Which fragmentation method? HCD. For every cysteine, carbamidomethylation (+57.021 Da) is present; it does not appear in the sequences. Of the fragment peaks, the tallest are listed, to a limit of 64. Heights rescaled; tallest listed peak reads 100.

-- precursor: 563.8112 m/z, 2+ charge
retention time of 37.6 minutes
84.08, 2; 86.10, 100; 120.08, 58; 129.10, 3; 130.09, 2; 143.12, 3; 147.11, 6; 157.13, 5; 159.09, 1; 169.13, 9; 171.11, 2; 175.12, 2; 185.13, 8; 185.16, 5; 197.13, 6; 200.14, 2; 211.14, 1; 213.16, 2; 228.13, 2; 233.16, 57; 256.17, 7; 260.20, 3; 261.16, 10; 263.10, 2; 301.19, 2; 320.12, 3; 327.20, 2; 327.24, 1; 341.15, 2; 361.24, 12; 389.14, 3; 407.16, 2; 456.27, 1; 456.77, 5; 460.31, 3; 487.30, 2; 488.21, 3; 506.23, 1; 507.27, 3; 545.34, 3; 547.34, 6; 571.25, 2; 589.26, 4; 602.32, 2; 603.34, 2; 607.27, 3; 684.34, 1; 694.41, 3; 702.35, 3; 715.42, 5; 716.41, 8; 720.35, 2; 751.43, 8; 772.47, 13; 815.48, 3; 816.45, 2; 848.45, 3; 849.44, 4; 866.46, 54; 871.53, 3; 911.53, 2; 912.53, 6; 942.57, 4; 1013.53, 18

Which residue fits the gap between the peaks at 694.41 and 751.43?
The gap comes to 57.02. The residue that fits is glycine (G), residue mass 57.02.

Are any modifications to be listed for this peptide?
Yes, deamidation on N3.

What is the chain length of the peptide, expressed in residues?
Peptide length = 10 residues.

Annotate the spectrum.
147.11: y1 +K
260.20: y2 +L
361.24: y3 +T
460.31: y4 +V
547.34: y5 +S
694.41: y6 +F
751.43: y7 +G
866.46: y8 +N[+0.9840]
1013.53: y9 +F
507.27: y9(2+)
261.16: b2 +IF
129.10: y1-H2O
130.09: y1-NH3
848.45: y8-H2O
849.44: y8-NH3
233.16: a2
263.10: int FN[+0.9840]
320.12: int FN[+0.9840]G
407.16: int N[+0.9840]GFS
84.08: K-NH3 immonium
86.10: L/I immonium
120.08: F immonium

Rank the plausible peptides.
  IFN[+0.9840]GFSVTLK [near certain]

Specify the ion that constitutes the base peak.
The identity of the m/z 86.10 peak is L/I immonium: the immonium ion of leucine or isoleucine.